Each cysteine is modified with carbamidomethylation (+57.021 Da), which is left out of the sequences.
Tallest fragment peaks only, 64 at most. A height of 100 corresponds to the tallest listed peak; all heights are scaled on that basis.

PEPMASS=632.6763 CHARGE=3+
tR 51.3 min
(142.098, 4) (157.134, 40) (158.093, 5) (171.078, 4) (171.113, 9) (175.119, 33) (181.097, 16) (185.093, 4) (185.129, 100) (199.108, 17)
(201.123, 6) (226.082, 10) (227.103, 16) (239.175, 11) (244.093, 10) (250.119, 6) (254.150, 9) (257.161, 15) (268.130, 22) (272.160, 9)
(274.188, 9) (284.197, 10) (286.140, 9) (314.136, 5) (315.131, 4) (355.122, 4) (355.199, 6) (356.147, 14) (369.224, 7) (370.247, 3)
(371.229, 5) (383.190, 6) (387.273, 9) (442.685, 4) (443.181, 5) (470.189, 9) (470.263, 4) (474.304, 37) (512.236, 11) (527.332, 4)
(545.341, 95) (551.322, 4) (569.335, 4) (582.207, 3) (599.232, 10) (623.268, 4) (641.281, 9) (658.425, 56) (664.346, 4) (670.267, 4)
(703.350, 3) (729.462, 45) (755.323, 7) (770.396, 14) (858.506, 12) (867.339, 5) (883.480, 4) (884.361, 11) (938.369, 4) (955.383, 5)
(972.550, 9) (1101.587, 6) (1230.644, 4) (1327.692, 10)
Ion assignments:
a2	157.134
y1-NH3	158.093
int AV	171.113
y1	175.119
int PT-H2O	181.097
int SP	185.093
b2	185.129
int PT	199.108
int SI	201.123
int EN-H2O	226.082
int PE	227.103
int EN	244.093
int IAS-H2O	254.150
y2-NH3	257.161
int PTS-H2O	268.130
int IAS	272.160
y2	274.188
b3	284.197
int PTS	286.140
int SPE	314.136
int NEA	315.131
int PEE	356.147
y3-NH3	370.247
int ASIV	371.229
int PTSP	383.190
y3	387.273
int SPEE	443.181
int PEEN	470.189
y4	474.304
int PTSPE	512.236
y5-H2O	527.332
y5	545.341
b6-H2O	551.322
b6	569.335
int PEENE	599.232
int PTSPEE	641.281
y6	658.425
y12 2+	664.346
int PEENEA	670.267
y7	729.462
y8	858.506
y9	972.550
y10	1101.587
y11	1230.644
y12	1327.692
Plausible peptides:
  IAVPTSPEENEAIASIVR (99%)
Elemental formula: C82H138N22O29
Monoisotopic mass: 1895.0000 Da
Intensity explained: 87%
Cleavages seen: 14 of 17
Organism: Felis catus
Measured neutral mass: 1895.007 Da
Order taken from the database: I1-A2, P4-S6

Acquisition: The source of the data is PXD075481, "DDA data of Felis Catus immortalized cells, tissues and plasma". Sample organism: Felis catus. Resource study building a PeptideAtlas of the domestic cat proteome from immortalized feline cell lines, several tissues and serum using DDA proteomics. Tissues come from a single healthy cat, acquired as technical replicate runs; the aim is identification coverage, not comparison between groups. The protease used was trypsin. Instrument used: Q Exactive HF. Fragmentation used: HCD.